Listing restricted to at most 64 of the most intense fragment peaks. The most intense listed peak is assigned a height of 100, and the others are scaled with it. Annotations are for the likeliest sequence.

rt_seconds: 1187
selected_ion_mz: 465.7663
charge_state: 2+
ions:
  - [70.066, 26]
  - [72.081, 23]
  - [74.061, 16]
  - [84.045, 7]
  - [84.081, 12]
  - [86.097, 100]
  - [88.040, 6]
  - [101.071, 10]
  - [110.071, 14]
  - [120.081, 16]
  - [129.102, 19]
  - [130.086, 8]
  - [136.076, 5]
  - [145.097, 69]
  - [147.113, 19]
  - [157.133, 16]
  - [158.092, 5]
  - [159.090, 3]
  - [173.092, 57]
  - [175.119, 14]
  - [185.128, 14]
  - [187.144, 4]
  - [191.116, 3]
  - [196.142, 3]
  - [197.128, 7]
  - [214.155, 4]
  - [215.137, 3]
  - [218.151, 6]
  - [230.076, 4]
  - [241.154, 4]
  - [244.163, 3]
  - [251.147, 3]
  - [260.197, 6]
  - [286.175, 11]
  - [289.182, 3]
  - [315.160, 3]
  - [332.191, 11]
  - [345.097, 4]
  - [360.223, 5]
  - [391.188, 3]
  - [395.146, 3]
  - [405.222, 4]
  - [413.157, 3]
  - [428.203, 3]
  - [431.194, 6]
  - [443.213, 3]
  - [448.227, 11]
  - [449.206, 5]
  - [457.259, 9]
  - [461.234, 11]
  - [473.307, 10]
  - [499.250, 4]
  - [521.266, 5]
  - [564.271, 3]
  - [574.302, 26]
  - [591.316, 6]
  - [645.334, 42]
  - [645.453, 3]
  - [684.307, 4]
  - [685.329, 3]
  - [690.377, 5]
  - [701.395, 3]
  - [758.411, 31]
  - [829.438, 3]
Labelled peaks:
ion	m/z
y1+	147.113
y2+	218.151
y3+	332.191
y4+	461.234
b2+	173.092
b3+	286.175
y1-H2O+	129.102
y1-NH3+	130.086
a1+	74.061
a2+	145.097
internal AL-CO	157.133
internal AL	185.128
imm(E-H2O)	84.045
imm(K-NH3)	84.081
imm(L/I)	86.097
Suggested sequence: TALALENAK - very high, 99%
Chemical formula: C40H71N11O14 | Mass error: -0.2 ppm | Protein: Neuropeptide (NEZAVI_LOCUS10464, A0A9P0HGL9) | Observed mass: 929.518 Da | Residues whose order the peaks leave open: T1-A2, A4-L5

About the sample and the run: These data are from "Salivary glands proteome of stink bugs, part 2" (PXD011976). Species of origin: Nezara viridula. Recorded for this sample: material: salivary glands; sex and stage: mature female; extract: soluble protein extract, trypsin digest. The proteins had been digested by trypsin. Spectra from Q Exactive Plus.